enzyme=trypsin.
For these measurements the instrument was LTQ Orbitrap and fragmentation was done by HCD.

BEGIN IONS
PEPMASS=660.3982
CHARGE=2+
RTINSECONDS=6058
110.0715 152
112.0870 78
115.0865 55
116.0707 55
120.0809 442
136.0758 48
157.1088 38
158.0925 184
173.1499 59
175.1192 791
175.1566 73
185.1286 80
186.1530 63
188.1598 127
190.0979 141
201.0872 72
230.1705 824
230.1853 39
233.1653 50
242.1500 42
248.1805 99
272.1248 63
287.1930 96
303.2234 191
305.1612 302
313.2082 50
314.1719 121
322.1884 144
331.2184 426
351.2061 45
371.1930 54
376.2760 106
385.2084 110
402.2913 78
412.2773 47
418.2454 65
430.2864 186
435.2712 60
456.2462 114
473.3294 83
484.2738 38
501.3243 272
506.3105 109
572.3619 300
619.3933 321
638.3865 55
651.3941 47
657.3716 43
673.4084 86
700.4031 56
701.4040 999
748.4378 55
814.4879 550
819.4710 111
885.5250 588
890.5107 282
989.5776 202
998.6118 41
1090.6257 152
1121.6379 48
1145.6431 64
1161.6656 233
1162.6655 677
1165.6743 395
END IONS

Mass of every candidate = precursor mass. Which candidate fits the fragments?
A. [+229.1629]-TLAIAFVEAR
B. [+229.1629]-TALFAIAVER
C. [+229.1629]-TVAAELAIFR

C ([+229.1629]-TVAAELAIFR).

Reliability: 99%
Peak assignments:
* 175.1192 = y1
* 322.1884 = y2
* 435.2712 = y3
* 506.3105 = y4
* 619.3933 = y5
* 748.4378 = y6
* 819.4710 = y7
* 890.5107 = y8
* 989.5776 = y9
* 331.2184 = b1
* 430.2864 = b2
* 501.3243 = b3
* 572.3619 = b4
* 701.4040 = b5
* 814.4879 = b6
* 885.5250 = b7
* 998.6118 = b8
* 157.1088 = y1-H2O
* 158.0925 = y1-NH3
* 305.1612 = y2-NH3
* 418.2454 = y3-NH3
* 412.2773 = b2-H2O
* 303.2234 = a1
* 402.2913 = a2
* 473.3294 = a3
* 673.4084 = a5
* 651.3941 = p-H2O 2+
* 185.1286 = int LA
* 201.0872 = int AE
* 242.1500 = int VAA
* 272.1248 = int AAE
* 314.1719 = int AEL
* 371.1930 = int VAAE
* 385.2084 = int AAEL
* 112.0870 = imm(R-NH3)
* 120.0809 = imm(F)
* 230.1705 = cleaved tag